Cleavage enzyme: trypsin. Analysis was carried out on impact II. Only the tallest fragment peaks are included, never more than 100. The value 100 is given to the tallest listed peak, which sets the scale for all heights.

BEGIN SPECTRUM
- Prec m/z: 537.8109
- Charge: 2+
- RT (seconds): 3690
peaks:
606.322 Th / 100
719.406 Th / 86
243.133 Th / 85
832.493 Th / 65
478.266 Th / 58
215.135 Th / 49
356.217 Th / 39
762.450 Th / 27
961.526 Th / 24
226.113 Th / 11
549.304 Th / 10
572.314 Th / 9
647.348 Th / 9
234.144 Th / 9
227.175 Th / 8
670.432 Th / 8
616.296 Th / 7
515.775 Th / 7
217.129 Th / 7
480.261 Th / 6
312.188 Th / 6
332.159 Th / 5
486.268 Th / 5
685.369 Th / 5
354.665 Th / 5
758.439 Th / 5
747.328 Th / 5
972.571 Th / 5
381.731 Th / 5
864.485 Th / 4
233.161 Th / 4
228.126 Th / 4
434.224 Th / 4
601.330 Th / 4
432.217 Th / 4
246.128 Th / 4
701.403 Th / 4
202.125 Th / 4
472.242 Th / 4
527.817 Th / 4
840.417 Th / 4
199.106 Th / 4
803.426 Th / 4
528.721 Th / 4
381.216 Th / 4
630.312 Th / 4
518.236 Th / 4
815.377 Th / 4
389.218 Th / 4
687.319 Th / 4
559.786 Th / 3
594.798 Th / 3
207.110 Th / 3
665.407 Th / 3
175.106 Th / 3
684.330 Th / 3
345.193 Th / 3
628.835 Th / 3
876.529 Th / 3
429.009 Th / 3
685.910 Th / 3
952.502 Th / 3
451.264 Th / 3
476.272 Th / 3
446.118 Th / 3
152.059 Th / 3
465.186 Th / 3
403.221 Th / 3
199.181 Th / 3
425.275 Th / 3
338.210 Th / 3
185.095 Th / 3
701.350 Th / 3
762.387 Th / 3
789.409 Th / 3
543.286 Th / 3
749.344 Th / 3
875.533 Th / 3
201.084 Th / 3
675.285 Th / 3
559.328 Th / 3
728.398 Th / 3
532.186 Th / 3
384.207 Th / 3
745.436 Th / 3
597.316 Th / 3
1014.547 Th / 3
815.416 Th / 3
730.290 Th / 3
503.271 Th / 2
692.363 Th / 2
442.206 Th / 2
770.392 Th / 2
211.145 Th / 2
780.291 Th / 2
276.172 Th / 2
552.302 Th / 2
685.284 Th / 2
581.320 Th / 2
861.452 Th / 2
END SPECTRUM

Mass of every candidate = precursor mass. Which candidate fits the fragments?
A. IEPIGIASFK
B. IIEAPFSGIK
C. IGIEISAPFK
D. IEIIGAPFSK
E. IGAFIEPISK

Candidate D: IEIIGAPFSK. Series b and y, matched ions: 4 for A, 5 for B, 2 for C, 10 for D and 4 for E.

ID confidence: 0.99
Assigned peaks: 199.181 [internal II-CO]; 215.135 [a2]; 227.175 [internal II]; 234.144 [y2]; 243.133 [b2]; 332.159 [internal PFS]; 338.210 [b3-H2O]; 356.217 [b3]; 381.216 [y3]; 478.266 [y4]; 549.304 [y5]; 606.322 [y6]; 701.403 [y7-H2O]; 719.406 [y7]; 832.493 [y8]; 961.526 [y9]